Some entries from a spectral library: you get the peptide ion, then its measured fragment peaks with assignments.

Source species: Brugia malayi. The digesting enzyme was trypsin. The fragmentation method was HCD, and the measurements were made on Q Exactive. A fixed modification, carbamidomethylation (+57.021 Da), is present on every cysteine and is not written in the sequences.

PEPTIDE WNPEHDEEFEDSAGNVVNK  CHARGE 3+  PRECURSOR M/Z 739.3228
102.055;146 = imm(E)
103.055;50
110.072;366 = imm(H)
116.071;37
119.049;59
120.081;705 = imm(F)
129.102;252 = y1-H2O
130.050;37
130.065;206
130.086;90 = y1-NH3
131.082;56 = y2++
132.081;174
136.076;999
147.113;112 = y1
158.092;50
159.077;45
159.092;780 = imm(W)
169.076;85
169.097;44
170.060;272
171.076;86
172.072;116
175.119;149
184.076;50
185.056;50
185.165;55
186.124;51
187.087;74
190.097;34
199.108;74
201.102;49
203.066;43
209.092;100
214.098;351
214.119;49
226.119;141
227.067;33
227.103;146
239.081;49
243.108;61 = AGN internal
243.145;56 = y2-H2O
244.129;106 = y2-NH3
245.077;52
249.098;64
249.123;51
253.093;148
256.093;54
256.108;46
261.156;307 = y2
267.109;45
271.140;110 = GNV internal
277.093;34
277.118;61
284.103;479 = b2-NH3
298.140;94
299.139;367
300.119;46
301.130;152 = b2
305.161;41
322.187;418
325.187;42
327.134;114
360.224;157 = y3
364.125;73 = EHD-H2O internal
364.161;53 = PEH internal
382.136;65 = EHD internal
392.145;33 = FED internal
410.131;61
437.213;33
459.292;49 = y4
479.189;101 = PEHD internal
511.177;67 = EHDE internal
573.336;39 = y5
607.320;45
608.232;88 = PEHDE internal
630.357;291 = y6
657.256;39 = b10++
701.394;176 = y7
737.273;103 = PEHDEE internal
762.284;42 = b6-NH3
788.425;144 = y8
795.365;34
833.415;381
884.343;49
891.323;33 = b7-NH3
903.453;190 = y9
908.444;38
958.420;120 = y17++
958.920;176 = y17++ M+1
962.458;35
963.462;36
1013.385;42
1020.369;76 = b8-NH3
1032.496;51 = y10
1037.398;98 = b8
1063.506;40
1128.417;62
1150.538;98
1151.540;145
1184.463;33 = b9
Estimated probability: 99%

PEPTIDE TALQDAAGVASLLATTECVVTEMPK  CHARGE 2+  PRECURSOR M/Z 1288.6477
101.071;338 = imm(Q)
120.081;161
126.091;134
129.065;148 = AG internal
129.102;366 = y1-H2O
130.086;154 = y1-NH3
145.097;327 = a2
147.112;243 = y1
155.081;255 = b2-H2O
157.133;200 = AL-CO internal
159.076;161 = AS internal
173.091;683 = b2
173.128;125
183.112;196
183.149;125
185.091;206 = TT-H2O internal
185.128;164 = AL internal
187.071;176 = DA internal
199.107;250
203.102;178 = TT internal
212.102;124
213.087;134 = TE-H2O internal
226.081;166
226.118;179
226.154;301 = y2-H2O
227.065;124
228.133;162 = AGV internal
231.097;206 = TE internal
232.111;150 = CV-CO internal
242.149;592 = LQ internal
244.092;533 = QD internal
244.165;999 = y2
252.097;185
254.149;269
258.107;304 = DAA internal
260.105;196 = CV internal
268.164;237 = b3-H2O
270.107;299
279.133;175
283.139;130
284.123;124
286.176;261 = b3
297.155;315
298.102;288
315.129;438 = QDA internal
329.218;123
341.144;476
357.176;337 = LQD internal
359.154;192
367.233;147
369.139;165
375.205;475 = y3
381.139;313
383.190;208
385.171;166
391.126;143 = TEC internal
398.165;196
400.217;146
410.237;123
412.180;156
414.232;243 = b4
426.161;129
428.211;179 = ALQD internal
440.250;126
454.225;128
468.280;208
497.231;153
504.247;194 = y4
511.250;213 = b5-H2O
525.263;123
529.262;150 = b5
582.283;138 = b6-H2O
605.293;288 = y5
653.323;164 = b7-H2O
671.331;302 = b7
704.357;239 = y6
710.344;193 = b8-H2O
809.411;222 = b9-H2O
827.424;485 = b9
880.448;174 = b10-H2O
898.460;201 = b10
963.456;224 = y8
967.478;146 = b11-H2O
1080.561;150 = b12-H2O
1093.500;125
1193.538;262 = y10
1194.542;310 = y10 M+1
1212.667;124
1280.127;139 = p-NH3++
1294.584;252 = y11
1295.597;327 = y11 M+1
1365.624;551 = y12
1478.709;297 = y13
1678.828;188 = y15
1688.273;144
1749.859;353 = y16
1750.866;442 = y16 M+1
1905.949;138 = y18
1906.962;177 = y18 M+1
1977.994;125
Estimated probability: 99%